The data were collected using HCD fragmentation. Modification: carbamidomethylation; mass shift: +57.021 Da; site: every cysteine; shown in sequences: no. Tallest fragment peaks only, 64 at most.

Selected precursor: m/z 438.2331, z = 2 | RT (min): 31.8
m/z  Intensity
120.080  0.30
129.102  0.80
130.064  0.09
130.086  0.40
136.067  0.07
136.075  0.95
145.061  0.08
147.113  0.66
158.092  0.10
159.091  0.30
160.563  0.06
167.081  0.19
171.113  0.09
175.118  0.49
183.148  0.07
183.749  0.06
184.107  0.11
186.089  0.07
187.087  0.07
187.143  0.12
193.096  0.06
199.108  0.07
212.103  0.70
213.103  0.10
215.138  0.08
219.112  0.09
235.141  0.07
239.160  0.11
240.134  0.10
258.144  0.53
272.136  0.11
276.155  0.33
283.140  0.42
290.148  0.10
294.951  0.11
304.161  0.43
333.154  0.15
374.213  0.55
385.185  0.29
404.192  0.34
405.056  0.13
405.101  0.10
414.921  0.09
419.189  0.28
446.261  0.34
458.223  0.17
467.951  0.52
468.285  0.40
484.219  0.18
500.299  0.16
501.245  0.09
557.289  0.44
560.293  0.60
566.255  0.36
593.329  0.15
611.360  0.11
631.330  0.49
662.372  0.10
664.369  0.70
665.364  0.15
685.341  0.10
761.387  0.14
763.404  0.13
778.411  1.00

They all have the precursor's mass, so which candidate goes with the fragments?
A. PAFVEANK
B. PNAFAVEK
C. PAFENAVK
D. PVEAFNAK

B, namely PNAFAVEK.

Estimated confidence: 99%
Matched peaks: y7 (778.411); y1-H2O (129.102); b2 (212.103); y6 (664.369); y1 (147.113); y2-H2O (258.144); b3 (283.140); y1-NH3 (130.086); y4 (446.261); NAFA internal (404.192); y2 (276.155); Imm-F (120.080); b5-NH3 (484.219); y5 (593.329); NAF internal (333.154); y7-NH3 (761.387); a2 (184.107); AFA internal (290.148); b5 (501.245)